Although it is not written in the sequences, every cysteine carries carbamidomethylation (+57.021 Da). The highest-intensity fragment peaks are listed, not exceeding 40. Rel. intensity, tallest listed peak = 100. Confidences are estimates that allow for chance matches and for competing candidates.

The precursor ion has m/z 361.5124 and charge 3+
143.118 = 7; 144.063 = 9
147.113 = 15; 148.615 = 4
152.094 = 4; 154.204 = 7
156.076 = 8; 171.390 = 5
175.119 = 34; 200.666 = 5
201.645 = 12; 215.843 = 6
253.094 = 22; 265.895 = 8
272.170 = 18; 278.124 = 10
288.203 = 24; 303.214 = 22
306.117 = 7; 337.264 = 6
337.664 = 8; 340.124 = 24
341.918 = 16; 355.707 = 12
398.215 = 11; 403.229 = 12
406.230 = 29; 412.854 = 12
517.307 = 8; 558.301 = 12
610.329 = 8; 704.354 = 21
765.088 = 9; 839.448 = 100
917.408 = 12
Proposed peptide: HDSPEDVKR (secure, 99%)
Mods: none
Monoisotopic mass: 1081.5152 Da
Mass error: +0.1 ppm
Backbone bonds with an ion: 6 of 8
Protein: Stress-induced-phosphoprotein 1 (STIP1, P31948)
Location: 479-487
Precursor neutral mass: 1081.515 Da
Residues the ladder does not order: H1-D2, P4-E5
Ion assignments:
y1 175.119
y2 303.214
y3²⁺ 201.645
y4 517.307
b2 253.094
b3 340.124

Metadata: The sample derives from Homo sapiens. Recorded for this sample: material: kidney allograft glomeruli (laser-microdissected, FFPE). Digest: trypsin. Instrument used: Q Exactive.